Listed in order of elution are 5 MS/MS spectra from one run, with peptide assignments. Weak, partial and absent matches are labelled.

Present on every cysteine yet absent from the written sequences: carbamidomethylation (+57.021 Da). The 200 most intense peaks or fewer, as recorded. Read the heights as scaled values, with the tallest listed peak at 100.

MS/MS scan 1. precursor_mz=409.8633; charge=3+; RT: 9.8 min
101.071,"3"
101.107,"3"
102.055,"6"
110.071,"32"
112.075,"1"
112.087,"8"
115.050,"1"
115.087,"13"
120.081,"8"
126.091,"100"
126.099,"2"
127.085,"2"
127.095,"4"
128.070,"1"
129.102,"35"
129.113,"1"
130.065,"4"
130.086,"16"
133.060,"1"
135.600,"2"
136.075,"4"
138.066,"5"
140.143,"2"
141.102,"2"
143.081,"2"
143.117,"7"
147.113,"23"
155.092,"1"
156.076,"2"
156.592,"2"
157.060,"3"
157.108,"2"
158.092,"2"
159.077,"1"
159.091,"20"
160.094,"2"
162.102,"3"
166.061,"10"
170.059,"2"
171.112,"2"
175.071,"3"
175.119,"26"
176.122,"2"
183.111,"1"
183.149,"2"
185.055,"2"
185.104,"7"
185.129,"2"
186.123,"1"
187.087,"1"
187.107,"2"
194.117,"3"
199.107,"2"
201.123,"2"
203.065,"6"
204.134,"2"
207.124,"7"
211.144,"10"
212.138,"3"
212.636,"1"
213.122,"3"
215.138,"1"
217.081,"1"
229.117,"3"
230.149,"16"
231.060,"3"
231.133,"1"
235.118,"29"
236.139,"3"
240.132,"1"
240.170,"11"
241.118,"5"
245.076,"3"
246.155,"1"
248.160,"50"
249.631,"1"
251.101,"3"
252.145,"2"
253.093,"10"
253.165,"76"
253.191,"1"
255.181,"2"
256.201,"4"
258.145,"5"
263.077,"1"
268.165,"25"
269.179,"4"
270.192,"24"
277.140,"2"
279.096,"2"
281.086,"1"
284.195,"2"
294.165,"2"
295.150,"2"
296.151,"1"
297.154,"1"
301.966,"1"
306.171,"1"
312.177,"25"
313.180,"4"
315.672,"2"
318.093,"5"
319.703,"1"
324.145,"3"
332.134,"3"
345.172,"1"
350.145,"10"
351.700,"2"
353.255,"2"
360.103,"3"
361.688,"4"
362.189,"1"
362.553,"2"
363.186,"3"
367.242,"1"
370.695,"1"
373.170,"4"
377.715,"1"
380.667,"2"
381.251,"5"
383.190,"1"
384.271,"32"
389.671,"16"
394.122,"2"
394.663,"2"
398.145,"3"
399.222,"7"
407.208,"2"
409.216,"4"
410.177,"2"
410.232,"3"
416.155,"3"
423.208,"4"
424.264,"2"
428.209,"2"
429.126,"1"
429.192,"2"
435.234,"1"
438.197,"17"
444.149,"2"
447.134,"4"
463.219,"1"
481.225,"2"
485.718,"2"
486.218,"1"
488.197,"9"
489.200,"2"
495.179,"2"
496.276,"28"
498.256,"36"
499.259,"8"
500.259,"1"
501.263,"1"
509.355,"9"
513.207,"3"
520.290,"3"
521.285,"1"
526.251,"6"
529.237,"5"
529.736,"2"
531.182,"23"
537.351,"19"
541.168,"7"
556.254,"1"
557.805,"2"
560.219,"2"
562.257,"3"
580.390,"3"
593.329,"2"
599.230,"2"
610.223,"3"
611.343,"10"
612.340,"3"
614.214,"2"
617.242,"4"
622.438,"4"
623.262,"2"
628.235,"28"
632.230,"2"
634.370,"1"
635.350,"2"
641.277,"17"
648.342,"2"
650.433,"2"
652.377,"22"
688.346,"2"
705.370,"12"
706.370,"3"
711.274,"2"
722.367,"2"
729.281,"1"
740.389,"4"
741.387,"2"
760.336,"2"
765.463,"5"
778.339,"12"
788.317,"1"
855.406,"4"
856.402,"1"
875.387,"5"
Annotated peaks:
y1: 175.119
y2: 312.177
y2(2+): 156.592
y3: 498.256
y3(2+): 249.631
y4: 611.343
y4(2+): 306.171
y5: 740.389
y5(2+): 370.695
y6: 855.406
y6(2+): 428.209
y7(2+): 485.718
y8(2+): 529.237
b2: 258.145
b3: 373.170
b3(2+): 187.087
b4: 488.197
b5: 617.242
y1-H2O: 157.108
y1-NH3: 158.092
y2-H2O: 294.165
y2-NH3: 295.150
y3-NH3: 481.225
y4-H2O: 593.329
y5-H2O: 722.367
y5-H2O(2+): 361.688
b2-H2O: 240.132
b2-NH3: 241.118
b5-H2O: 599.230
a1: 143.117
a2: 230.149
a3: 345.172
int(SDD): 318.093
int(DDE): 360.103
int(SDDE): 447.134
immonium E: 102.055
immonium H: 110.071
immonium R-NH3: 112.087
immonium K(ac)-NH3: 126.091
immonium R: 129.113
immonium W: 159.091
immonium K(ac)-NH3 iso1: 127.095
immonium W iso1: 160.094
y1 iso1: 176.122
y2 iso1: 313.180
y5-H2O(2+) iso1: 362.189
y7(2+) iso1: 486.218
b4 iso1: 489.200
y3 iso1: 499.259
y3 iso2: 500.259
y8(2+) iso1: 529.736
y5 iso1: 741.387
y6 iso1: 856.402
Likeliest peptide: K(+42.01)SDDELWHR
How sure: 99%
Mods: acetylation on K1
Intensity explained: 32%
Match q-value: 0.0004
Organism: Streptomyces coelicolor
Stretches of unproven order: none

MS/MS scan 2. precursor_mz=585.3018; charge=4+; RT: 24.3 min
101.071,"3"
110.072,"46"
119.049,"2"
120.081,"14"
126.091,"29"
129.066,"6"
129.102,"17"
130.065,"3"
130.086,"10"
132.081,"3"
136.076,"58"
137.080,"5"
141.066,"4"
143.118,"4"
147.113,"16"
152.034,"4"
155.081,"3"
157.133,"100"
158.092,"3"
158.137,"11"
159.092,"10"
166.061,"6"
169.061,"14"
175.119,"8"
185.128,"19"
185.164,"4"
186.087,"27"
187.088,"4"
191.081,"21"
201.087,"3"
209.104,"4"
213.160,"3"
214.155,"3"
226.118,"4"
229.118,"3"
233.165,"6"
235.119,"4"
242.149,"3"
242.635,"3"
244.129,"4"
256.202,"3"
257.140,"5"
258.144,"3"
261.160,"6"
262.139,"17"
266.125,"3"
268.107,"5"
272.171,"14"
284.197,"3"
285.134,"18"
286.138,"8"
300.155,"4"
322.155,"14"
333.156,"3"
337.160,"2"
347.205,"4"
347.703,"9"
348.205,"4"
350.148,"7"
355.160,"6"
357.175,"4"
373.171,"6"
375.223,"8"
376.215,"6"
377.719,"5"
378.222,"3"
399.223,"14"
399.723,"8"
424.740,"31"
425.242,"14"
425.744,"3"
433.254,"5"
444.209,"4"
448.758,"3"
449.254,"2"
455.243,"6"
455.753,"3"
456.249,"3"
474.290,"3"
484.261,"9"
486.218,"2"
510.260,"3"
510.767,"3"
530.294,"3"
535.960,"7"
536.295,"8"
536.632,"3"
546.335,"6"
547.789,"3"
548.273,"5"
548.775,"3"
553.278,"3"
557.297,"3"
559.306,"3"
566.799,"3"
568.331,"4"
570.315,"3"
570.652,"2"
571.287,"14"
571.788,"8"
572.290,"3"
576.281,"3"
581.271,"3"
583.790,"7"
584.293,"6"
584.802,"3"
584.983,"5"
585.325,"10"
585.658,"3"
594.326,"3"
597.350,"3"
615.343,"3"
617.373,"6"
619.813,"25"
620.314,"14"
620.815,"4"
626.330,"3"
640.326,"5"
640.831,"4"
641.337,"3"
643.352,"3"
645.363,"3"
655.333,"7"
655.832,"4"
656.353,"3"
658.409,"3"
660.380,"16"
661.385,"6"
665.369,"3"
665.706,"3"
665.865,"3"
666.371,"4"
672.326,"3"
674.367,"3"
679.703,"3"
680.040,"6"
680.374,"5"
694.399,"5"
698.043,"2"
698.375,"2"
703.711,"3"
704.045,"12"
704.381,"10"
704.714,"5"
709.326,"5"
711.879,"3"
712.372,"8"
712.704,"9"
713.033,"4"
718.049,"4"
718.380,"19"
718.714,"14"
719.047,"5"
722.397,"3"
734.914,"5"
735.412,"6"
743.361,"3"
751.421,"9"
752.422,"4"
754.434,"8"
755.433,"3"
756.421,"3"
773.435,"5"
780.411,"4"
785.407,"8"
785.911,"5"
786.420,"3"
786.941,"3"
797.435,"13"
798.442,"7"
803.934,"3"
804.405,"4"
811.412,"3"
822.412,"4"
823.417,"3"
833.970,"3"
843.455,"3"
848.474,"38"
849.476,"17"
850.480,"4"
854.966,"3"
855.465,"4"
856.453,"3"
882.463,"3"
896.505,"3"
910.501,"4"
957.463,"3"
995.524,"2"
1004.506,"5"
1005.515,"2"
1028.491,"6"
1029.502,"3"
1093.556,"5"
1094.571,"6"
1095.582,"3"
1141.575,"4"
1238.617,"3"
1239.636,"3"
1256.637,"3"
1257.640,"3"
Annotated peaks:
y1: 175.119
y3: 347.205
y4: 484.261
y4(2+): 242.635
y5: 597.350
y6: 694.399
y6(2+): 347.703
y7: 751.421
y7(2+): 376.215
y8: 848.474
y8(2+): 424.740
y12(2+): 666.371
b2: 350.148
y1-NH3: 158.092
a2: 322.155
int(AEV): 300.155
int(PLH): 348.205
int(DKAE): 444.209
int(PLHT): 449.254
int(DK(+42.01)EA): 486.218
immonium H: 110.072
immonium K(ac)-NH3: 126.091
immonium Y: 136.076
immonium K(ac): 143.118
immonium W: 159.092
immonium Y iso1: 137.080
y8(2+) iso1: 425.242
y8(2+) iso2: 425.744
y7 iso1: 752.422
y8 iso1: 849.476
y8 iso2: 850.480
Likeliest peptide: YWDKAEVDK(+42.01)EAIPGPLHTAR
How sure: 65%
Competing matches: YWDK(+42.01)AEVDKEAIPGPLHTAR (25%)
Organism: Streptomyces coelicolor

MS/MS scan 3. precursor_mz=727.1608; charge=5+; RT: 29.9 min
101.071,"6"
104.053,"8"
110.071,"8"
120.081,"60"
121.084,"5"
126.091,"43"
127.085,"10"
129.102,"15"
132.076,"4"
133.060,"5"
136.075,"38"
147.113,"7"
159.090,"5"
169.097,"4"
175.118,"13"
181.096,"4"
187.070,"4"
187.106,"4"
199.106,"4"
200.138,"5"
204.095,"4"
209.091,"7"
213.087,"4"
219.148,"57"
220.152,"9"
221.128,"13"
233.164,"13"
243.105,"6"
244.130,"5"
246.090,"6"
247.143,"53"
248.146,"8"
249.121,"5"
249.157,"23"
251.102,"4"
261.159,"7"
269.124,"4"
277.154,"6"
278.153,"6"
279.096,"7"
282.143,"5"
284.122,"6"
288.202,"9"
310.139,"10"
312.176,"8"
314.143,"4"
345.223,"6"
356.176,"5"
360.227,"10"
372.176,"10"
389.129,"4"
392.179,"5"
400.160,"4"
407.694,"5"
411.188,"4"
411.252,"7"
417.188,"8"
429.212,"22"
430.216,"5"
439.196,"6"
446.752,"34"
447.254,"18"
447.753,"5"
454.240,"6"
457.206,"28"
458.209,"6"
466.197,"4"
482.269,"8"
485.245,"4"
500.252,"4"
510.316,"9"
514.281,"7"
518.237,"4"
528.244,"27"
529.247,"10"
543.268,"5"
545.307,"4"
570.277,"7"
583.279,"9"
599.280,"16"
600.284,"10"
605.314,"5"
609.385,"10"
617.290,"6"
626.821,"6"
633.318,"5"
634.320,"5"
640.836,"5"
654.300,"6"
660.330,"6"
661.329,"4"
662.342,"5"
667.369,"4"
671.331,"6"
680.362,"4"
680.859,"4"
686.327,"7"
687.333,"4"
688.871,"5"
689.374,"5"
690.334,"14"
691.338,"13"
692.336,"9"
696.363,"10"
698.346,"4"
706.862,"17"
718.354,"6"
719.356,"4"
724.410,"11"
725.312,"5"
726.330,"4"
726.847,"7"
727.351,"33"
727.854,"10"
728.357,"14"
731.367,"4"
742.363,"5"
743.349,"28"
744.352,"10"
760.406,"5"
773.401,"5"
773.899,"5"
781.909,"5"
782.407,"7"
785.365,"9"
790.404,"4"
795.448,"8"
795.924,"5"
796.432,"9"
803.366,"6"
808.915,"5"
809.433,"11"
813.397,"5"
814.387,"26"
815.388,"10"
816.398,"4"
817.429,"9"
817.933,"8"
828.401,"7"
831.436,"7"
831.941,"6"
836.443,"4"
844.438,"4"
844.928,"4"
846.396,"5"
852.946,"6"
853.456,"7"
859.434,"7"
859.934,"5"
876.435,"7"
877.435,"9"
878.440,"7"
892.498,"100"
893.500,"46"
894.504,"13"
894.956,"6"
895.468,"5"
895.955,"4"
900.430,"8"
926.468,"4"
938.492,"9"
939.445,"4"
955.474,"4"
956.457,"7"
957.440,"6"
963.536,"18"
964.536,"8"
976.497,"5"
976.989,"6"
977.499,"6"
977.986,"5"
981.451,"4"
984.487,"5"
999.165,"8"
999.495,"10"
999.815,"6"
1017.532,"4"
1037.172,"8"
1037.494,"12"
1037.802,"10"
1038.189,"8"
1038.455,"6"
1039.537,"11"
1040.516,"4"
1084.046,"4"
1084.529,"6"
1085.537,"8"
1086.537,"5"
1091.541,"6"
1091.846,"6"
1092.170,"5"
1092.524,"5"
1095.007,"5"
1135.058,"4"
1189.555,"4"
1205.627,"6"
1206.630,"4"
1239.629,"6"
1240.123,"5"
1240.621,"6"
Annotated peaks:
y1: 147.113
y2: 278.153
y4: 514.281
y6: 686.327
y7: 743.349
y7(2+): 372.176
y8: 814.387
y8(2+): 407.694
y9: 984.487
y10: 1085.537
y10(2+): 543.268
y14(2+): 782.407
y16(2+): 859.434
y17(2+): 894.956
y18(2+): 976.497
y20(2+): 1040.516
y21(2+): 1084.046
y24(2+): 1239.629
y30(3+): 1037.172
b2: 247.143
b3: 360.227
y1-H2O: 129.102
y14-H2O(2+): 773.401
b11-H2O(2+): 617.290
b21-NH3(2+): 1095.007
a2: 219.148
int(DSGE): 389.129
int(LYD): 392.179
immonium M: 104.053
immonium H: 110.071
immonium F: 120.081
immonium K(ac)-NH3: 126.091
immonium Y: 136.075
immonium F iso1: 121.084
a2 iso1: 220.152
b2 iso1: 248.146
y6 iso1: 687.333
y7 iso1: 744.352
y14-H2O(2+) iso1: 773.899
y8 iso1: 815.388
y8 iso2: 816.398
y16(2+) iso1: 859.934
y10 iso1: 1086.537
y24(2+) iso1: 1240.123
y24(2+) iso2: 1240.621
Likeliest peptide: VFLYDSGEDKPLTSGAYAGPHDIITK(+42.01)AGGDHVMK
How sure: 90%
Mods: acetylation on K26
Intensity explained: 30%
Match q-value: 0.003
Organism: Streptomyces coelicolor
Stretches of unproven order: V1-F2, D5-K10, P11-T13, G15-A16, G19-P20, H21-I24, G29-D30, H31-V32

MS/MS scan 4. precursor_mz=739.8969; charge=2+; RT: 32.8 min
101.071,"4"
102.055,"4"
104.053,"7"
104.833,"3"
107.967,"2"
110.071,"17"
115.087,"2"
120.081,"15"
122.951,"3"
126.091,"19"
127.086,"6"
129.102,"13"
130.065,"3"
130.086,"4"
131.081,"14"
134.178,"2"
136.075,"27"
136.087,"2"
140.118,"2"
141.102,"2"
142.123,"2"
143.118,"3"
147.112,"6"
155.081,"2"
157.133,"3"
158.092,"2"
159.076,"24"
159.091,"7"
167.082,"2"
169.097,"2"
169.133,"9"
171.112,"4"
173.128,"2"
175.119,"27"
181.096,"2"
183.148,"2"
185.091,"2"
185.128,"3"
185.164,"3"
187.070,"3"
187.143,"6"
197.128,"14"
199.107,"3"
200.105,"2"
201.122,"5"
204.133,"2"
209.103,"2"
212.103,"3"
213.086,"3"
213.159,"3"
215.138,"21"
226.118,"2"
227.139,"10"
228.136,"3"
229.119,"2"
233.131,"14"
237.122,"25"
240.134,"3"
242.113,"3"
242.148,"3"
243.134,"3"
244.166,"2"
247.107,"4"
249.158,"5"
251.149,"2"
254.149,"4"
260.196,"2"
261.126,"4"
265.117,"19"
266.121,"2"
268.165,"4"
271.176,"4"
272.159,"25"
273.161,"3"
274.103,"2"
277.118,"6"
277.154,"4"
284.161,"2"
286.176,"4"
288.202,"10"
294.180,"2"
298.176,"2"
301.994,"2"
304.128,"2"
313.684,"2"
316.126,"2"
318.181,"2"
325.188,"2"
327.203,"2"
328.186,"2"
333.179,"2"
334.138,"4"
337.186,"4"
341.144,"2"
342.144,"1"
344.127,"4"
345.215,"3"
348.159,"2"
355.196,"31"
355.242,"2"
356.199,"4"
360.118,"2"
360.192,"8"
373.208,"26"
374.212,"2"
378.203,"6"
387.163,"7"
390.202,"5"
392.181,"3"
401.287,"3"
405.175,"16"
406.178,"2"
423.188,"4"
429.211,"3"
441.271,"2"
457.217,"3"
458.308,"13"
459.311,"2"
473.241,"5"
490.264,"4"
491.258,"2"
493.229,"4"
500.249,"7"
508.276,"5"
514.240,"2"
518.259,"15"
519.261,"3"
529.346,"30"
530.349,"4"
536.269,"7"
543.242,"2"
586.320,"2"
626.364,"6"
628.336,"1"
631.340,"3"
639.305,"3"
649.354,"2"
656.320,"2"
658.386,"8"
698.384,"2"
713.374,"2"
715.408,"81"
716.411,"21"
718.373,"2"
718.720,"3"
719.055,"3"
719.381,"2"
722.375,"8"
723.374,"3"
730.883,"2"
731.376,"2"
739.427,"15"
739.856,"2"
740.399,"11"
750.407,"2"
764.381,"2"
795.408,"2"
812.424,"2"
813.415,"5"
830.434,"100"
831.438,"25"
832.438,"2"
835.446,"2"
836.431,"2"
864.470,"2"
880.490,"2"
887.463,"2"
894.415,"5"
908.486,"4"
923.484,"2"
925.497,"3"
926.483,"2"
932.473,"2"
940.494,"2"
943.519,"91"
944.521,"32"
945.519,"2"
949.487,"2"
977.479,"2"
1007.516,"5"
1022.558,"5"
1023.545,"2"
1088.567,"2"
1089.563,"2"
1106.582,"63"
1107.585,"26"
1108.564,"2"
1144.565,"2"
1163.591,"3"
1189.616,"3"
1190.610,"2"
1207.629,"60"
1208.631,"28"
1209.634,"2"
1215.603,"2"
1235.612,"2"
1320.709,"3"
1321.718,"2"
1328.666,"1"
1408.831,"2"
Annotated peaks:
y1: 175.119
y2: 288.202
y3: 401.287
y4: 458.308
y5: 529.346
y6: 658.386
y7: 715.408
y8: 830.434
y9: 943.519
y10: 1106.582
y11: 1207.629
y12: 1320.709
b2: 159.076
b3: 272.159
b4: 373.208
b5: 536.269
b6: 649.354
b7: 764.381
y1-NH3: 158.092
y2-NH3: 271.176
y7-NH3: 698.384
y8-H2O: 812.424
y8-NH3: 813.415
y9-NH3: 926.483
y10-H2O: 1088.567
y11-H2O: 1189.616
b3-H2O: 254.149
b4-H2O: 355.196
b5-H2O: 518.259
b6-H2O: 631.340
a2: 131.081
a3: 244.166
a4: 345.215
a5: 508.276
prec-H2O(2+): 730.883
prec-NH3(2+): 731.376
int(GI-CO): 143.118
int(AI-CO): 157.133
int(GI): 171.112
int(AI): 185.128
int(GE): 187.070
int(IT-CO): 187.143
int(IT-H2O): 197.128
int(LD-CO): 201.122
int(IT): 215.138
int(LD): 229.119
int(TY-CO): 237.122
int(AGI): 242.148
int(TY-H2O): 247.107
int(YL-CO): 249.158
int(TY): 265.117
int(AIT-H2O): 268.165
int(YL): 277.154
int(AIT): 286.176
int(ITY-H2O): 360.192
int(ITY): 378.203
int(YLD): 392.181
int(TYLD): 493.229
immonium E: 102.055
immonium Y: 136.075
int(TY) iso1: 266.121
b3 iso1: 273.161
b4-H2O iso1: 356.199
b4 iso1: 374.212
y4 iso1: 459.311
b5-H2O iso1: 519.261
y5 iso1: 530.349
y7 iso1: 716.411
y8 iso1: 831.438
y8 iso2: 832.438
y9 iso1: 944.521
y9 iso2: 945.519
y10-H2O iso1: 1089.563
y10 iso1: 1107.585
y11-H2O iso1: 1190.610
y11 iso1: 1208.631
y11 iso2: 1209.634
y12 iso1: 1321.718
Likeliest peptide: SAITYLDGEAGILR
How sure: 99%
Mods: none
Intensity explained: 70%
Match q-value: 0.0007
Organism: Streptomyces coelicolor
Stretches of unproven order: S1-A2

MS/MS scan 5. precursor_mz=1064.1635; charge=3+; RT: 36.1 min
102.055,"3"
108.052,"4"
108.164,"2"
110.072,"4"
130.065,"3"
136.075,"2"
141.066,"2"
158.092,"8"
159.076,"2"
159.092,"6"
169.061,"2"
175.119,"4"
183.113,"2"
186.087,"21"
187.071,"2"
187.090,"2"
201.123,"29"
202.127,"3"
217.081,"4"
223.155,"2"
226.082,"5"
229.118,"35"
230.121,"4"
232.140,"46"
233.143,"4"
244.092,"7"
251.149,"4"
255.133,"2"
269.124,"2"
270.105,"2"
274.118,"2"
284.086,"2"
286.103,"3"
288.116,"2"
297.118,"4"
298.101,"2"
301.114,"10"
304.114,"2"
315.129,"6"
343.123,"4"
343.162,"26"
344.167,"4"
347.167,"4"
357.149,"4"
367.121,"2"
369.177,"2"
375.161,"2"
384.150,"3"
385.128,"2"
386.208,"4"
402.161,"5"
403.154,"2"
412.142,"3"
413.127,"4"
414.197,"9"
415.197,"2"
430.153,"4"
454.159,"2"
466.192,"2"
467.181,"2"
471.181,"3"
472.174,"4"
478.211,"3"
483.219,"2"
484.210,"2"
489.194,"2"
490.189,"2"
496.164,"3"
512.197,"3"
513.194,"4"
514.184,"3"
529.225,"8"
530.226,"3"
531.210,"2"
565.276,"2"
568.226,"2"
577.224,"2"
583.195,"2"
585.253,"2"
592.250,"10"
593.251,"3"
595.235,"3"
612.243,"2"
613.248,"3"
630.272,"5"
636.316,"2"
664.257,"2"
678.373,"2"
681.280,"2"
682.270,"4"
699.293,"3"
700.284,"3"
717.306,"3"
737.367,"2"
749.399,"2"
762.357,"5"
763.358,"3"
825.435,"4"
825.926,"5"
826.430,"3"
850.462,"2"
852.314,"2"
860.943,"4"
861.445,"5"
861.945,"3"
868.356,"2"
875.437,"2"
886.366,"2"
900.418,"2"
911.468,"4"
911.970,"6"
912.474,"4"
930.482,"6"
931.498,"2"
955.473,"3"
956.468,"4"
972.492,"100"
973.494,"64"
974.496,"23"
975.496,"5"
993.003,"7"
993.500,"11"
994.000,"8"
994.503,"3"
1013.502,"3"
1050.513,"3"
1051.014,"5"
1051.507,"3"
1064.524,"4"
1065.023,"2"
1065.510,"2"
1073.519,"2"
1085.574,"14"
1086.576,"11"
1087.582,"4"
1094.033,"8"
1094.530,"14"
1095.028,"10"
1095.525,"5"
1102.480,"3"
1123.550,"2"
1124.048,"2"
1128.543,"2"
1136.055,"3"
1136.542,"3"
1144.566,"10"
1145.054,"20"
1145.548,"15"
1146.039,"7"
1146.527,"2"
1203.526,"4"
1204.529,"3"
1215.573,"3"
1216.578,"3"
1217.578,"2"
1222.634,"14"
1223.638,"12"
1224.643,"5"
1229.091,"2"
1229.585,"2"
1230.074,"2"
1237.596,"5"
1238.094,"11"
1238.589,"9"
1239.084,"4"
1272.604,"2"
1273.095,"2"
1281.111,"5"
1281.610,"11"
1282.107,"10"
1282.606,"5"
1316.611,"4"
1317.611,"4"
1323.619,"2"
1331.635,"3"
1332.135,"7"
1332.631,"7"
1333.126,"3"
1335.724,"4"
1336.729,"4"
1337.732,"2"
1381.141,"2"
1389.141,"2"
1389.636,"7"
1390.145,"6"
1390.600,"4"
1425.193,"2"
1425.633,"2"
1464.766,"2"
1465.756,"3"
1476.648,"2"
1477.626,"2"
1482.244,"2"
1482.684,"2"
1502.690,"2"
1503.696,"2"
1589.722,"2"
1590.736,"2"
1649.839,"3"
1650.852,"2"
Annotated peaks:
y1: 175.119
y2: 232.140
y3: 347.167
y4: 478.211
y5: 592.250
y6: 762.357
y7: 875.437
y8: 972.492
y9: 1085.574
y10: 1222.634
y11: 1335.724
y12: 1464.766
y14: 1649.839
y14(2+): 825.435
y15(2+): 860.943
y16(2+): 911.468
y17(2+): 993.003
y18(2+): 1050.513
y19(2+): 1094.033
y20(2+): 1144.566
y21(2+): 1237.596
y22(2+): 1281.111
y23(2+): 1331.635
y24(2+): 1389.141
b2: 229.118
b3: 343.162
b4: 414.197
b5: 529.225
b6: 630.272
b7: 717.306
y1-NH3: 158.092
y5-NH3(2+): 288.116
y8-NH3: 955.473
y21-NH3(2+): 1229.091
y22-NH3(2+): 1272.604
b5-NH3: 512.197
b6-NH3: 613.248
b7-H2O: 699.293
b7-NH3: 700.284
b8-NH3: 886.366
a2: 201.123
int(AD-CO): 159.076
int(NA): 186.087
int(AD): 187.071
int(DT): 217.081
int(IH-CO): 223.155
int(EN-H2O): 226.082
int(EN): 244.092
int(IH): 251.149
int(SW): 274.118
int(DTS-H2O): 286.103
int(ENA-H2O): 297.118
int(NAD): 301.114
int(DTS): 304.114
int(ENA): 315.129
int(NADT): 402.161
int(ENAD): 430.153
immonium E: 102.055
immonium H: 110.072
immonium Y: 136.075
immonium W: 159.092
int(NA) iso1: 187.090
a2 iso1: 202.127
b2 iso1: 230.121
y2 iso1: 233.143
b3 iso1: 344.167
b4 iso1: 415.197
b5 iso1: 530.226
y5 iso1: 593.251
y6 iso1: 763.358
y15(2+) iso1: 861.445
y15(2+) iso2: 861.945
y16(2+) iso1: 911.970
y16(2+) iso2: 912.474
y8 iso1: 973.494
y8 iso2: 974.496
y8 iso3: 975.496
y17(2+) iso1: 993.500
y17(2+) iso2: 994.000
y17(2+) iso3: 994.503
y18(2+) iso1: 1051.014
y18(2+) iso2: 1051.507
y9 iso1: 1086.576
y9 iso2: 1087.582
y19(2+) iso1: 1094.530
y19(2+) iso2: 1095.028
y19(2+) iso3: 1095.525
y10 iso1: 1223.638
y10 iso2: 1224.643
y21-NH3(2+) iso1: 1229.585
y21(2+) iso1: 1238.094
y21(2+) iso2: 1238.589
y21(2+) iso3: 1239.084
y22(2+) iso1: 1281.610
y22(2+) iso2: 1282.107
y22(2+) iso3: 1282.606
y23(2+) iso1: 1332.135
y23(2+) iso2: 1332.631
y23(2+) iso3: 1333.126
y11 iso1: 1336.729
y11 iso2: 1337.732
y14 iso1: 1650.852
Likeliest peptide: VENADTSWTSDYTAGQEIHIPLK(+42.01)NMDGR
How sure: 99%
Mods: acetylation on K23
Intensity explained: 73%
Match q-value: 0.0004
Organism: Streptomyces coelicolor
Stretches of unproven order: V1-E2, G15-Q16

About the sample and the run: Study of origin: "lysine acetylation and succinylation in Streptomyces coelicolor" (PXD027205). The sample was taken from Streptomyces coelicolor. Sample details: strain: M145; material: mycelium cells; medium: TSB with 50 mM glucose; time: log phase, 2 days. The proteins underwent trypsin digestion. Recorded with HCD fragmentation (instrument: Q Exactive HF-X).